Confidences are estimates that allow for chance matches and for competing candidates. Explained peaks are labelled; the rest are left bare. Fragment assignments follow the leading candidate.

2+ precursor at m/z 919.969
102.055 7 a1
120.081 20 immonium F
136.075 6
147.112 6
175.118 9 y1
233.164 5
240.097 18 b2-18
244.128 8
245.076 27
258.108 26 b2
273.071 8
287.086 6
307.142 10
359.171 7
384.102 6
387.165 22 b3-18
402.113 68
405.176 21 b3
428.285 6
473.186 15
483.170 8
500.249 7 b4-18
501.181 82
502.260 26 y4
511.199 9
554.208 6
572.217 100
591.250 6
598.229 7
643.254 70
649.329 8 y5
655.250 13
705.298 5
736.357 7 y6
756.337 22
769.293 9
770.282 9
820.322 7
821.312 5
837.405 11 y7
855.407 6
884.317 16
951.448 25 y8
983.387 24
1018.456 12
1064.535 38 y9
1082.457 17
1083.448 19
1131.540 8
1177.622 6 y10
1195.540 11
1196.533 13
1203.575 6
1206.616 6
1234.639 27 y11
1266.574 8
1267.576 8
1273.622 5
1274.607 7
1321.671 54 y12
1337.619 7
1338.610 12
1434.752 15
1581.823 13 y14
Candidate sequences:
* EQFISGILNTSFPTER (confident)
Modified residues: none
Calculated mass: 1837.9210 Da
Share of listed intensity explained: 32%
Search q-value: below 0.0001
Precursor neutral mass: 1837.923 Da

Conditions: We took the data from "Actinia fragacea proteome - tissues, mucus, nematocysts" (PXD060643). Sample from Actinia fragacea. Proteome survey of the sea anemone Actinia fragacea, comparing the venomous nematocyst extract with four tissues (acrorhagi, tentacles, mesenteric filaments, column) and mucus secretion. Nematocysts were isolated from pooled tentacles of specimen batches, and tissues and mucus were dissected from three specimens, to catalogue toxins, antimicrobial peptides and other bioactive proteins. Protease used: trypsin. Recorded on Q Exactive HF.